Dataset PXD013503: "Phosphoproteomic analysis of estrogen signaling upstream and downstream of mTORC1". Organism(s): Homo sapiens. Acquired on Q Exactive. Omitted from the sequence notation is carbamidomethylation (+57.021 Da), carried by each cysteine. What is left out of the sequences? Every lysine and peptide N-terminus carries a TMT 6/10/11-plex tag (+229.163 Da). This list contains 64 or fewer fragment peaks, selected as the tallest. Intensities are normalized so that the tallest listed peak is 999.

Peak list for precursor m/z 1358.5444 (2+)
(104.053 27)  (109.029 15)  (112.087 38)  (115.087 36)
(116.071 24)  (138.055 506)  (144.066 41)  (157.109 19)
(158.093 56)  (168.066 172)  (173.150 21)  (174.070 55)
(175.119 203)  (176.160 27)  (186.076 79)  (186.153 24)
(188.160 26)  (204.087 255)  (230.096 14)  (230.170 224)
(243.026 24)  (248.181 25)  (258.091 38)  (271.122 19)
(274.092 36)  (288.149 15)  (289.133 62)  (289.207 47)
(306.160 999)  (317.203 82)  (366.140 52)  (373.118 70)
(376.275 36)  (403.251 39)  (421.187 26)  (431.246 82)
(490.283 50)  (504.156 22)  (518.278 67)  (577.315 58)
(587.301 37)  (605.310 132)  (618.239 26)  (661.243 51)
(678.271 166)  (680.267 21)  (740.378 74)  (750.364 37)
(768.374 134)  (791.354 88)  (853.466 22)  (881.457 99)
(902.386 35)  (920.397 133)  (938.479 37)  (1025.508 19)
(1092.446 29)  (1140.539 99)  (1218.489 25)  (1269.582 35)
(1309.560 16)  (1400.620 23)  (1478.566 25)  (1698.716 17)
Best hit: SNSSYLGSDEMGS[Phospho]GDELPCDMR
Confidence: 99%
Also possible: -
Formula: C102[13C]4H168N28[15N]O46PS3
Calculated mass: 2715.0703 Da
Explained intensity: 70%
Cleavages seen: 18 of 21
From protein: Phosphatidylinositol 3,4,5-trisphosphate-dependent Rac exchanger 1 protein (PREX1, Q8TCU6)
Location: 1188-1209
Precursor neutral mass: 2715.074 Da
Peak identities:
| m/z | ion |
|---|---|
| 104.053 | imm M |
| 112.087 | imm R-17 |
| 157.109 | y1-18 |
| 158.093 | y1-17 |
| 175.119 | y1 |
| 230.096 | internal PC-28 |
| 230.170 | whole tag |
| 258.091 | internal PC |
| 288.149 | y2-18 |
| 289.133 | y2-17 |
| 289.207 | a1 |
| 306.160 | y2 |
| 317.203 | b1 |
| 373.118 | internal PCD |
| 403.251 | a2 |
| 421.187 | y3 |
| 431.246 | b2 |
| 490.283 | a3 |
| 504.156 | internal PCDM |
| 518.278 | b3 |
| 577.315 | a4 |
| 587.301 | b4-18 |
| 605.310 | b4 |
| 661.243 | y5-17 |
| 678.271 | y5 |
| 740.378 | a5 |
| 750.364 | b5-18 |
| 768.374 | b5 |
| 791.354 | y6 |
| 853.466 | a6 |
| 881.457 | b6 |
| 902.386 | y7-18 |
| 920.397 | y7 |
| 938.479 | b7 |
| 1025.508 | b8 |
| 1092.446 | y9 |
| 1140.539 | b9 |
| 1218.489 | y11-98 |
| 1269.582 | b10 |
| 1309.560 | precursor-98(2+) |
| 1400.620 | b11 |
| 1478.566 | y13-98 |
| 1698.716 | b15-98 |